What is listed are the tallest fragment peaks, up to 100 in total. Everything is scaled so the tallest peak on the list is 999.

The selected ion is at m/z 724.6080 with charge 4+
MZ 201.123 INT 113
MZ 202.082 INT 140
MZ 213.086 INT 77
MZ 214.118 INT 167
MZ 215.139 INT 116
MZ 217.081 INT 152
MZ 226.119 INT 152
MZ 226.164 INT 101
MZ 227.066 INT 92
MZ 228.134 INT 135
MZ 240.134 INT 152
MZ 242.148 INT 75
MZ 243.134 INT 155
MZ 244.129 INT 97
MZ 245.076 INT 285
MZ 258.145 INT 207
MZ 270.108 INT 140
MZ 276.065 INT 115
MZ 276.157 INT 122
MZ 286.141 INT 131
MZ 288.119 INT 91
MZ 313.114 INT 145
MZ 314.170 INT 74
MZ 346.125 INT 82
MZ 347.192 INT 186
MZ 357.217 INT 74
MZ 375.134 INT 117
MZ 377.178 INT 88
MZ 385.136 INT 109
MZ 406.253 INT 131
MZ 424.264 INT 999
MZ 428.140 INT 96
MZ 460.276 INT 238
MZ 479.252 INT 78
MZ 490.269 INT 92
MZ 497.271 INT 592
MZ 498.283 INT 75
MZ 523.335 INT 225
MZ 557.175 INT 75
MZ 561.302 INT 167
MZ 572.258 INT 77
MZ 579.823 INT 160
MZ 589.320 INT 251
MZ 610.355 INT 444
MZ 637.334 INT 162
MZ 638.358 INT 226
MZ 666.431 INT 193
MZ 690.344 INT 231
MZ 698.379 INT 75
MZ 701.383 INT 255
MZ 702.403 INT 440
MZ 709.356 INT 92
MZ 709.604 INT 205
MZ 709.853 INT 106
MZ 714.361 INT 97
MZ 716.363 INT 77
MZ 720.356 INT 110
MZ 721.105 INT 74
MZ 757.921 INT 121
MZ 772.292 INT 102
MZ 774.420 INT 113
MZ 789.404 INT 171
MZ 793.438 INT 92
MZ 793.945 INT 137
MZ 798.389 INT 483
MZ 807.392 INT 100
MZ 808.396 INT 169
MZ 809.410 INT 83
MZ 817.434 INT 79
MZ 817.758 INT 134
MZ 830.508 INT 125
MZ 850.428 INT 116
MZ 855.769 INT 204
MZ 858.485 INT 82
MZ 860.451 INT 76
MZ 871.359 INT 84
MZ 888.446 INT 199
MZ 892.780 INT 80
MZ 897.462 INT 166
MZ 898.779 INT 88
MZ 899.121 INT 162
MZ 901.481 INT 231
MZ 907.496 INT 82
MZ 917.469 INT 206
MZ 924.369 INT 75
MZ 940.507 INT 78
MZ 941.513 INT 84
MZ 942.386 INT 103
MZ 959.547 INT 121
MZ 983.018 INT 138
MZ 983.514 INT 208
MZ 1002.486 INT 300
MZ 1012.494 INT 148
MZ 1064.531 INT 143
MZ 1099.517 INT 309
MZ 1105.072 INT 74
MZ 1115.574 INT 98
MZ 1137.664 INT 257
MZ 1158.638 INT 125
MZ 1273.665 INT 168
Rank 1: [Carbamyl]-GTEDELDKYSEALKDAQEKLELAEK (0.99)
PTMs: carbamylation on the N-terminus
Theoretical neutral mass: 2894.4033 Da
Precursor error: -0.1 ppm
Matched intensity: 34%
Cleavages seen: 19 of 24
Fragment matches: y6 702.40; y12 2+ 701.38; y5 589.32; y4 460.28; y16 2+ 901.48; y17 2+ 13C 983.51; y2-H2O 258.15; y22 3+ 855.77; y3 347.19; y11 1273.67; y11 2+ 637.33; y23 3+ 13C 899.12; y10 2+ 579.82; b3-H2O 313.11; b2 202.08; internal SEA-H2O 270.11; y17 2+ 983.02; y14 2+ 13C 793.95; y10 1158.64; y7 830.51; y2 276.16; y13 2+ 757.92; y8 959.55; b22 3+ 850.43; y20 3+ 774.42; precursor-NH3 4+ 720.36; b4-H2O 428.14; y14 2+ 793.44; internal SEA 288.12; y23 3+ 898.78; internal TED 346.13; y21 3+ 817.43; y18 3+ 698.38; b5-H2O 557.18; internal LDK 357.22; internal EAL 314.17

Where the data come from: This one is from Homo sapiens. Sample conditions: material: eutopic endometrial stromal cells; method: SILAC spike-in standard, Q Exactive LC-MS/MS. Enzyme used for proteolysis: trypsin. The method of fragmentation was HCD.